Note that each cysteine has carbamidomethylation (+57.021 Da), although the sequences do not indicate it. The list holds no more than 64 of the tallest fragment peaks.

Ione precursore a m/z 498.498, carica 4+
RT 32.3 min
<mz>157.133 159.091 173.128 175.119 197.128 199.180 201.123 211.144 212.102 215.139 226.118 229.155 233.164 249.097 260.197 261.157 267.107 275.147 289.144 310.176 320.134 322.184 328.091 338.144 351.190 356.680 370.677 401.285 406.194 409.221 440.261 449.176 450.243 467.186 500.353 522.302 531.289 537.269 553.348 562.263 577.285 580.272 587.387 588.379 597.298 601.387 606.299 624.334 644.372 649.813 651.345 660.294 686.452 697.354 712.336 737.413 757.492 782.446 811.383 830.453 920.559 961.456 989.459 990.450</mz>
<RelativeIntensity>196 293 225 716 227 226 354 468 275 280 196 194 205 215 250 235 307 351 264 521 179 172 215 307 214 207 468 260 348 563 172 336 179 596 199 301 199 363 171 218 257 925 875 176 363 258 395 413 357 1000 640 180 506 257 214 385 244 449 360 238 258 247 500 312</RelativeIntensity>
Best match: EHAELLSSVRDDISEYK (prob. 90%)
Modified residues: none; Monoisotopic mass: 1989.9643 Da; Bonds covered: 7 of 16
Assigned peaks: 249.097 -> b2-H2O+, 267.107 -> b2+, 310.176 -> y2+, 320.134 -> b3-H2O+, 338.144 -> b3+, 449.176 -> b4-H2O+, 467.186 -> b4+, 562.263 -> b5-H2O+, 580.272 -> b5+, 597.298 -> y10-H2O++, 606.299 -> y10++, 649.813 -> y11++, 697.354 -> y12-H2O++

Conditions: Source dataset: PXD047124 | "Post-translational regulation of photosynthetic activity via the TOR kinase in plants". The specimen is from Nicotiana benthamiana. Recorded for this sample: material: leaf; treatment: biotin labelling; extract: streptavidin enrichment of biotinylated proteins. The peptides result from digestion with trypsin. Tandem mass spectra were obtained on Q Exactive by means of HCD fragmentation.